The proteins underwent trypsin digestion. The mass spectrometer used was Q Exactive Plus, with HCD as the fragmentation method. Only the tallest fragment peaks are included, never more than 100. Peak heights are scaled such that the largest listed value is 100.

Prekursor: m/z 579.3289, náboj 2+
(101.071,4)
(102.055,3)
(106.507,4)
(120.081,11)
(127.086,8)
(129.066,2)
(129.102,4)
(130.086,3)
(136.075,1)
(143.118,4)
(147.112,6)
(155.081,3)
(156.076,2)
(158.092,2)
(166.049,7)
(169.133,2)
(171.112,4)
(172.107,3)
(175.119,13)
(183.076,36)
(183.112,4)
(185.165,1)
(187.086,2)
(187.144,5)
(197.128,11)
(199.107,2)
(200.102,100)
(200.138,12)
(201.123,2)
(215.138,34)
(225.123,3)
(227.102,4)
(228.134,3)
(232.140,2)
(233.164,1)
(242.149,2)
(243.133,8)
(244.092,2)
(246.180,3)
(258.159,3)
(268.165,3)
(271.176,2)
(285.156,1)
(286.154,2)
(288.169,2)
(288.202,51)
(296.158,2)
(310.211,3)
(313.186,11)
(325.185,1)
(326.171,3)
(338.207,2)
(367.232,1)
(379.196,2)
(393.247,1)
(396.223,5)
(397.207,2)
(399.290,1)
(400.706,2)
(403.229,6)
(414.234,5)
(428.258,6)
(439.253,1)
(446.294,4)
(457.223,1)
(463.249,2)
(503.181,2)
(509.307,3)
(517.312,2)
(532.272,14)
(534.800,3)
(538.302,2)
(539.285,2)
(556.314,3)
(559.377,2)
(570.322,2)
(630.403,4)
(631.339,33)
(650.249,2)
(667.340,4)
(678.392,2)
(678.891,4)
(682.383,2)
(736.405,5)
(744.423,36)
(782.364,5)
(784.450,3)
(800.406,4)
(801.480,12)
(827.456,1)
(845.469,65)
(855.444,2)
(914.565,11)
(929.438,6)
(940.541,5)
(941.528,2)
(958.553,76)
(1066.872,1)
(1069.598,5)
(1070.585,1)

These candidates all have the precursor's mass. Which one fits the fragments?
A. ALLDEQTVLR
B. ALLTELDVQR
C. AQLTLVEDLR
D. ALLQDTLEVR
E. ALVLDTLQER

Candidate C, AQLTLVEDLR.

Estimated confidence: almost certain
Annotated peaks: 101.071 = imm Q | 102.055 = imm E | 158.092 = y1-NH3+ | 172.107 = a2+ | 175.119 = y1+ | 183.076 = b2-NH3+ | 187.144 = int. LT-CO | 197.128 = int. LT-H2O | 200.102 = b2+ | 215.138 = int. LT | 242.149 = int. QL | 271.176 = y2-NH3+ | 288.202 = y2+ | 296.158 = b3-NH3+ | 313.186 = b3+ | 396.223 = b4-H2O+ | 397.207 = b4-NH3+ | 403.229 = y3+ | 414.234 = b4+ | 509.307 = b5-H2O+ | 532.272 = y4+ | 534.800 = y9-H2O++ | 570.322 = precursor-H2O++ | 631.339 = y5+ | 744.423 = y6+ | 827.456 = y7-H2O+ | 845.469 = y7+ | 940.541 = y8-H2O+ | 941.528 = y8-NH3+ | 958.553 = y8+
Probably co-isolated: EILGNALTVVK [z=2] - 147.112 = y1+ | 243.133 = b2+ | 246.180 = y2+ | 446.294 = y4+ | 559.377 = y5+ | 801.480 = y8+ | 914.565 = y9+